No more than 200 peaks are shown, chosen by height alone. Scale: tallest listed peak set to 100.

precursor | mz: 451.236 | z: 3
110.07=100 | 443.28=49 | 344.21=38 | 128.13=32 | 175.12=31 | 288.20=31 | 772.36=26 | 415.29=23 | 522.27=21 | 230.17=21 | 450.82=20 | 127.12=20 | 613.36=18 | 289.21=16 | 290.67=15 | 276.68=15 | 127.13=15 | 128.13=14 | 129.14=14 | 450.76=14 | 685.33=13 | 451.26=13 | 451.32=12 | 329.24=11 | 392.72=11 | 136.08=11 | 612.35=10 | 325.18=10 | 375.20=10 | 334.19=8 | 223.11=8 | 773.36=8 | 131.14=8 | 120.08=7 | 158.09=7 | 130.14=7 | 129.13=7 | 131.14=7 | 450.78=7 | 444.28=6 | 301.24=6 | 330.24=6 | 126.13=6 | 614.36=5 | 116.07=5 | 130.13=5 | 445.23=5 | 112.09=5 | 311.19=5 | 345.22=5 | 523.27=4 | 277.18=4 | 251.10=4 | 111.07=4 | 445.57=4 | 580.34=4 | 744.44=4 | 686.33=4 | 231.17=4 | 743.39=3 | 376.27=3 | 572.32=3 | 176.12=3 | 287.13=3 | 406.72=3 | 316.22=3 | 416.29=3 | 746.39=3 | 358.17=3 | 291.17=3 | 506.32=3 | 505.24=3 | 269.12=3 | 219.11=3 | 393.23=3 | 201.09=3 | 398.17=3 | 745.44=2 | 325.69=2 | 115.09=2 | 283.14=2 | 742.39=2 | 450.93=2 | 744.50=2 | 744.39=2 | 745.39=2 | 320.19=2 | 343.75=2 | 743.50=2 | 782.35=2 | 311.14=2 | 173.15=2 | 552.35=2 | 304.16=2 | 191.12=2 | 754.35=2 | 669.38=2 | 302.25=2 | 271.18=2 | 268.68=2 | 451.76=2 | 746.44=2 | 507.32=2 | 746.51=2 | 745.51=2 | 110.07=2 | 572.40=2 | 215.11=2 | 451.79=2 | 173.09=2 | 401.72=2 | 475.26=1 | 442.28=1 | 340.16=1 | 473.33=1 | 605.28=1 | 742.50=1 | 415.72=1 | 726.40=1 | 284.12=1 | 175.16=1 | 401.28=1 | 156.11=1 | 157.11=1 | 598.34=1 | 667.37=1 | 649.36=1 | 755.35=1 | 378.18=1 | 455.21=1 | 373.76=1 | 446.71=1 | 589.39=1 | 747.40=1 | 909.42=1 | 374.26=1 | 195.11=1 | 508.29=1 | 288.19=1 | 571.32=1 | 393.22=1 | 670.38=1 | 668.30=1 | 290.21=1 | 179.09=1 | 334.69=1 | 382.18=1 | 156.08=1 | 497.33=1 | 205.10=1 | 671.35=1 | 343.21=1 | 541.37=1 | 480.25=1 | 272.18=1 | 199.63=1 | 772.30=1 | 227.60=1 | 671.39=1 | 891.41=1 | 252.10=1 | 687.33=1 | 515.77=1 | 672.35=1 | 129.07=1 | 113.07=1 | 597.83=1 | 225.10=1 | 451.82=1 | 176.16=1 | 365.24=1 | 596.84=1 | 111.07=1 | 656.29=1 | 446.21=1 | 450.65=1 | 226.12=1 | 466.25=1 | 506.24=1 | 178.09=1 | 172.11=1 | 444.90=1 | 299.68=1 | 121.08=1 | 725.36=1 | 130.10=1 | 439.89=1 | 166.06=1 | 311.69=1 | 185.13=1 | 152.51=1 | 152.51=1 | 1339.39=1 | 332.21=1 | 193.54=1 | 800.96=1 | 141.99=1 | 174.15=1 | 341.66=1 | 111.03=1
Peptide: [+229.1629]-NVHSYFAER
P(correct): 0.99
Runners-up: nothing close
Mods: a TMT 6/10/11-plex tag on the N-terminus
Bonds covered: 8 of 8
Protein match: Annexin A8 (Anxa8, O35640)
Position in protein: 253-261
Organism: Mus musculus
Measured neutral mass: 1350.686 Da
Peak assignments: {"110.07": "imm(H)", "111.07": "imm(H) M+1", "112.09": "imm(R-NH3)", "120.08": "imm(F)", "121.08": "imm(F) M+1", "126.13": "reporter", "127.12": "reporter", "127.13": "reporter", "128.13": "reporter", "128.13": "reporter", "129.13": "reporter", "129.14": "reporter", "130.13": "reporter", "130.14": "reporter", "131.14": "reporter", "131.14": "reporter", "136.08": "imm(Y)", "157.11": "y(1)-H2O", "158.09": "y(1)-NH3", "173.09": "int. AE-CO", "175.12": "y(1)", "176.12": "y(1) M+1", "191.12": "int. FA-CO", "201.09": "int. AE", "219.11": "int. FA", "223.11": "int. SY-CO", "225.10": "int. HS", "230.17": "intact tag", "231.17": "intact tag M+1", "251.10": "int. SY", "283.14": "int. YF-CO", "287.13": "y(2)-NH3", "290.67": "b(3)++", "291.17": "b(3)++ M+1", "304.16": "y(2)", "311.14": "int. YF", "316.22": "a(1)", "325.18": "b(4)-H2O++", "325.69": "b(4)-H2O++ M+1", "334.19": "b(4)++", "334.69": "b(4)++ M+1", "344.21": "b(1)", "345.22": "b(1) M+1", "358.17": "y(3)-NH3", "375.20": "y(3)", "382.18": "int. YFA", "398.17": "int. SYF", "406.72": "b(5)-H2O++", "415.29": "a(2)", "415.72": "b(5)++", "416.29": "a(2) M+1", "443.28": "b(2)", "444.28": "b(2) M+1", "445.23": "p-H2O+++", "445.57": "p-H2O+++ M+1", "446.21": "y(7)-H2O++", "455.21": "y(7)++", "480.25": "b(6)-H2O++", "505.24": "y(4)-NH3", "506.24": "y(4)-NH3 M+1", "515.77": "b(7)-H2O++", "522.27": "y(4)", "523.27": "y(4) M+1", "552.35": "a(3)", "580.34": "b(3)", "649.36": "b(4)-H2O", "667.37": "b(4)", "668.30": "y(5)-NH3", "685.33": "y(5)", "686.33": "y(5) M+1", "687.33": "y(5) M+2", "754.35": "y(6)-H2O", "755.35": "y(6)-H2O M+1", "772.36": "y(6)", "773.36": "y(6) M+1", "891.41": "y(7)-H2O", "909.42": "y(7)"}

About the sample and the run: Material from Mus musculus was analysed. The sample: strain: C57BL/6N; sex: male and female mixed in TMT set. Cleavage enzyme: trypsin. The peptide ions were fragmented by HCD; the mass spectrometer was Orbitrap Exploris 240.